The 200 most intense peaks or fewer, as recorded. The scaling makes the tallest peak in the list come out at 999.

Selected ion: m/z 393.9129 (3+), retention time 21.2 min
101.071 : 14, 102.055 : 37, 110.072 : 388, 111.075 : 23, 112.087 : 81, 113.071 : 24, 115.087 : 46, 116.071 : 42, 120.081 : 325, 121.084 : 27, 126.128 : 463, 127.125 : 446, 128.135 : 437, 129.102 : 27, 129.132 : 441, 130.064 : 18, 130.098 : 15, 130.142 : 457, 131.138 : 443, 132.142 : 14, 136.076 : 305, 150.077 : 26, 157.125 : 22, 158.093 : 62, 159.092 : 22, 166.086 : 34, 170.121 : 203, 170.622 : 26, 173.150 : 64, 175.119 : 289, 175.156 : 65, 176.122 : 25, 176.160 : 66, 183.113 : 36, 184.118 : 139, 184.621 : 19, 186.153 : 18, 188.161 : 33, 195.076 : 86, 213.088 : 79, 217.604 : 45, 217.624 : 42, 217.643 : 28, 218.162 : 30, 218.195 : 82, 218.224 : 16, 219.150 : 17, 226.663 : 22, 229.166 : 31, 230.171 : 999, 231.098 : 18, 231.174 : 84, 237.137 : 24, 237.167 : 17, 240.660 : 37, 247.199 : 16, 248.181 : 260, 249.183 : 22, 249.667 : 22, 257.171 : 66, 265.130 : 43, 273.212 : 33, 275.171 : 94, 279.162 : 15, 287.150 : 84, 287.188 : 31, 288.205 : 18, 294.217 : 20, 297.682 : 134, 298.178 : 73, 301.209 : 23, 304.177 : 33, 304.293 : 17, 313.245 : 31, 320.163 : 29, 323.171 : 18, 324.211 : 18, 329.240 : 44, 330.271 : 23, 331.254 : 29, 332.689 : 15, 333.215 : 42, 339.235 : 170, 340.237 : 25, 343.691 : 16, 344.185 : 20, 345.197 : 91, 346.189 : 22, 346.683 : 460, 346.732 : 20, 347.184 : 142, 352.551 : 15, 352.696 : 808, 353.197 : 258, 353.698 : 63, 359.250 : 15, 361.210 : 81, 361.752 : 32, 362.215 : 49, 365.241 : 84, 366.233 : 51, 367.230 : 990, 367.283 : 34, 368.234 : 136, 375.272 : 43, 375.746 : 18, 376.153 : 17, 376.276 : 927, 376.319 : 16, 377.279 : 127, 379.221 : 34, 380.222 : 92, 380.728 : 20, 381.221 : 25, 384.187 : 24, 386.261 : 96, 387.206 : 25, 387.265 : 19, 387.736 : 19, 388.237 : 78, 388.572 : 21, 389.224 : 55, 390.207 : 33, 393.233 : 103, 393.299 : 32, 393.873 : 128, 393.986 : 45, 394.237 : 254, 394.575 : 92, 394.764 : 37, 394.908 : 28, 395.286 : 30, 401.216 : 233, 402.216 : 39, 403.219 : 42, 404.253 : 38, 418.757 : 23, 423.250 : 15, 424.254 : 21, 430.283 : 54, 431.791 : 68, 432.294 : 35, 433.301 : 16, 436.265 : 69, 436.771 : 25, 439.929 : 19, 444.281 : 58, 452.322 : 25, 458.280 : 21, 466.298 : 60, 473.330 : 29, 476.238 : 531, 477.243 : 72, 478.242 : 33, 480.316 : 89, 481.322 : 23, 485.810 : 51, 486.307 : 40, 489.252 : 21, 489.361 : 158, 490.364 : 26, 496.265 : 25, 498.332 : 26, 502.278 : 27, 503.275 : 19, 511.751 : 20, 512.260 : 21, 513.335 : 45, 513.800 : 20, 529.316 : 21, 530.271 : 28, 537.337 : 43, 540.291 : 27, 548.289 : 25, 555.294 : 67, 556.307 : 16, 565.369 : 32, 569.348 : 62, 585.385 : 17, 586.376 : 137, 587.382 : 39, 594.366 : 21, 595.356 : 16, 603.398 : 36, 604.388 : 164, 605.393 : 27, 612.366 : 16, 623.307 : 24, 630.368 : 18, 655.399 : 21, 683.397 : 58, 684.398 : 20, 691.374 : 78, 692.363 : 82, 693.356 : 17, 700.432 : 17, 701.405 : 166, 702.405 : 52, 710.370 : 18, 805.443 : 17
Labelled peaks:
| m/z | ion |
|---|---|
| 175.119 | y1 +R |
| 288.205 | y2 +I |
| 367.230 | b1 +(+229.16)-H |
| 184.118 | b1++ |
| 480.316 | b2 +L |
| 240.660 | b2++ |
| 297.682 | b3++ +N |
| 158.093 | y1-NH3 |
| 339.235 | a1 |
| 452.322 | a2 |
| 388.237 | p-NH3+++ |
| 110.072 | immonium H |
| 112.087 | immonium R-NH3 |
| 230.171 | tag ion |
| 126.128 | reporter |
| 127.125 | reporter |
| 128.135 | reporter |
| 129.132 | reporter |
| 130.142 | reporter |
| 131.138 | reporter |
| 111.075 | immonium H M+1 |
| 132.142 | reporter M+1 |
| 176.122 | y1 M+1 |
| 184.621 | b1++ M+1 |
| 231.174 | tag ion M+1 |
| 340.237 | a1 M+1 |
| 368.234 | b1 M+1 |
| 388.572 | p-NH3+++ M+1 |
| 481.322 | b2 M+1 |
Peptide call: (+229.16)-HLNINAIR
How sure: very low
Observed mass: 1178.717 Da

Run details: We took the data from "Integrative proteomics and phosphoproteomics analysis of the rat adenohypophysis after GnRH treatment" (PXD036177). The analysed material came from Rattus norvegicus. Experimental condition: material: adenohypophysis; multiplexed conditions: negative control and GnRH (gonadorelin) treated. Protease: trypsin. Mass spectrometer Q Exactive HF, fragmentation HCD.